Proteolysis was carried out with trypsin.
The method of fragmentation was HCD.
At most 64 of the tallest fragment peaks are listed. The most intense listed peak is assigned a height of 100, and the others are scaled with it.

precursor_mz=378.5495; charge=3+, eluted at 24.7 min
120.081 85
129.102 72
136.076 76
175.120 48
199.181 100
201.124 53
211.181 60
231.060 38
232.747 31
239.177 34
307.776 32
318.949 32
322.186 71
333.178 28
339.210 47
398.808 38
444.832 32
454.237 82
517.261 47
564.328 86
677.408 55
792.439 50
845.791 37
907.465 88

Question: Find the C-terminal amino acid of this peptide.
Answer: That is arginine (R).

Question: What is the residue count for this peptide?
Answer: 9 amino acid residues.

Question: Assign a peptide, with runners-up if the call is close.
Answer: LIDDINKFR - 99%

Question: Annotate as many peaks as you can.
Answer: imm. F = 120.081, y1 = 175.120, a2 = 199.181, int DD = 231.060, y2 = 322.186, y5²⁺ = 339.210, y7²⁺ = 454.237, y4 = 564.328, y5 = 677.408, y6 = 792.439, y7 = 907.465

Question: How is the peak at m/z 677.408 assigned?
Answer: m/z 677.408 = y5; the last 5 residues (INKFR), charge 1+.